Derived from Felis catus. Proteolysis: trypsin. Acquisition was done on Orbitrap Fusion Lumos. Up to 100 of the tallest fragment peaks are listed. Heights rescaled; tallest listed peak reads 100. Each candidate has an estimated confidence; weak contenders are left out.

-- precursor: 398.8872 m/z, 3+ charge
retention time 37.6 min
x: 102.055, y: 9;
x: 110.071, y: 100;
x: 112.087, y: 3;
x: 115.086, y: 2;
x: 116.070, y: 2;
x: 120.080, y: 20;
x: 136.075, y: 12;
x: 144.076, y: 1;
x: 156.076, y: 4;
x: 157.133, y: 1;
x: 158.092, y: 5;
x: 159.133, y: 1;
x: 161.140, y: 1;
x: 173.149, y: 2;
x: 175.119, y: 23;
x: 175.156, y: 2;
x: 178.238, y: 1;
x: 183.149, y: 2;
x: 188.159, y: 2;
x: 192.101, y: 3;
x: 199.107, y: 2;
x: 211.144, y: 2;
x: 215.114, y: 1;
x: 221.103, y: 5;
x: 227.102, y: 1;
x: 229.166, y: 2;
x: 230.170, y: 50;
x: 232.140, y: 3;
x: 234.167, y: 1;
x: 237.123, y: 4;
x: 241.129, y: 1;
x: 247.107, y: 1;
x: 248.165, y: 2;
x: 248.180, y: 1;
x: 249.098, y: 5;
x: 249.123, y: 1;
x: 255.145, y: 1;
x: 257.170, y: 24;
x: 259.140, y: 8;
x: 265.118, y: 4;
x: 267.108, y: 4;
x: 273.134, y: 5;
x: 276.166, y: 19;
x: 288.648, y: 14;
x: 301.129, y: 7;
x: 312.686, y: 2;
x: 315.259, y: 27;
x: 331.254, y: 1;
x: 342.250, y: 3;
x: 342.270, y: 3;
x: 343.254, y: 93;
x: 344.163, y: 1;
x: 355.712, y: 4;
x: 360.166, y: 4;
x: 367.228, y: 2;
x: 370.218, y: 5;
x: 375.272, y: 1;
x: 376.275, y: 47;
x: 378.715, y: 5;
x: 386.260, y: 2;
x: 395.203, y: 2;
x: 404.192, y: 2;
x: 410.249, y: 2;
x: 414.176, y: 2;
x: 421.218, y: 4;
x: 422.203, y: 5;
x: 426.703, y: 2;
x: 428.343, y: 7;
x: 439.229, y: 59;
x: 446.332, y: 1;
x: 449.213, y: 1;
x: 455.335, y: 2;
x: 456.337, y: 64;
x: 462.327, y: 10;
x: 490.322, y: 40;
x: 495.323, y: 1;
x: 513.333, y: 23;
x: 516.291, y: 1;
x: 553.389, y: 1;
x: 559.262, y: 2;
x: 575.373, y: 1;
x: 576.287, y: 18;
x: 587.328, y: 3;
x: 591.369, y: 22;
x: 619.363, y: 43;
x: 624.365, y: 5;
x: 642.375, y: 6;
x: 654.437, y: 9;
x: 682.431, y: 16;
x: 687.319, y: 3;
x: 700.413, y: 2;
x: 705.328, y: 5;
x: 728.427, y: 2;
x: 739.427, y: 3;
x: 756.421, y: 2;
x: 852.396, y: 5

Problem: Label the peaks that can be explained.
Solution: y1 at 175.119, y2 at 276.166, y3 at 439.229, y4 at 576.287, y4++ at 288.648, y5 at 705.328, y6 at 852.396, y6++ at 426.703, b1 at 343.254, b2 at 490.322, b3 at 619.363, b4 at 756.421, b4++ at 378.715, y1-NH3 at 158.092, y2-NH3 at 259.140, y3-H2O at 421.218, y3-NH3 at 422.203, y4-NH3 at 559.262, y5-H2O at 687.319, y5-H2O++ at 344.163, a1 at 315.259, a2 at 462.327, a3 at 591.369, a4 at 728.427, internal YT-CO at 237.123, internal YT-H2O at 247.107, internal EH-H2O at 249.098, internal YT at 265.118, internal EH at 267.108, internal HY-CO at 273.134, internal HY at 301.129, internal FEH at 414.176, immonium E at 102.055, immonium H at 110.071, immonium R-NH3 at 112.087, immonium F at 120.080, immonium Y at 136.075, whole tag at 230.170

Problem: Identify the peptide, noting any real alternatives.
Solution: (tmt)-LFEHYTR (prob. 0.99)

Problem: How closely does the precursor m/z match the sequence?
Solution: By calculation the m/z is 398.8871, which means an error of +0.1 ppm.

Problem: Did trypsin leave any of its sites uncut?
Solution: No, none.

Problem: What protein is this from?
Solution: Cytosol aminopeptidase (LAP3, A0ABI7ZES9), residues 452 to 458.